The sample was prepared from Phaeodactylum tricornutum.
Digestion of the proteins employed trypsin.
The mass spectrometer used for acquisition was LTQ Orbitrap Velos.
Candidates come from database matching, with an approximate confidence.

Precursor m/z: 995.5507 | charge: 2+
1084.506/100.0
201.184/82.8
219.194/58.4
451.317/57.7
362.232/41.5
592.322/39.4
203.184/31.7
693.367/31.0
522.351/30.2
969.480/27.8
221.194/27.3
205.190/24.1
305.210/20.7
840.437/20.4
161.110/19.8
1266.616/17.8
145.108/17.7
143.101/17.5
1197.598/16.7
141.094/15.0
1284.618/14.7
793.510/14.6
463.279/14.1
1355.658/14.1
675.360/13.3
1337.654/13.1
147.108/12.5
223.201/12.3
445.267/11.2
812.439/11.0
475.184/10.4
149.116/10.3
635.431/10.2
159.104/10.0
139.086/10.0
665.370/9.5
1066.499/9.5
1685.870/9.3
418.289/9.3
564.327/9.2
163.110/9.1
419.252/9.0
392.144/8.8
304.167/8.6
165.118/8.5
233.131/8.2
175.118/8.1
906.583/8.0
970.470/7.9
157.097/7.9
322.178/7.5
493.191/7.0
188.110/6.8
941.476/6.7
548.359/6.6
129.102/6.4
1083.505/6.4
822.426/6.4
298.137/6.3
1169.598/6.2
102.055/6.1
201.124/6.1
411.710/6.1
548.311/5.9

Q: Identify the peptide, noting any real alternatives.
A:
* [iTRAQ8plex]-GTETFEDISALAK[iTRAQ8plex]	firm

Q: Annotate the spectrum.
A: y1 +K[iTRAQ8plex] 451.317, y2 +A 522.351, y3 +L 635.431, y5 +SA 793.510, y6 +I 906.583, b1 +[iTRAQ8plex]-G 362.232, b2 +T 463.279, b3 +E 592.322, b4 +T 693.367, b5 +F 840.437, b6 +E 969.480, b7 +D 1084.506, b8 +I 1197.598, b9 +S 1284.618, b10 +A 1355.658, b2-H2O 445.267, b4-H2O 675.360, b5-H2O 822.426, b7-H2O 1066.499, b9-H2O 1266.616, b10-H2O 1337.654, a3 564.327, a4 665.370, a5 812.439, a8 1169.598, int(IS) 201.124, int(FED) 392.144, int(TFED) 493.191, E immonium 102.055, tag ion 305.210

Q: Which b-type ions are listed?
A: b1, b2, b3, b4, b5, b6, b7, b8, b9 and b10.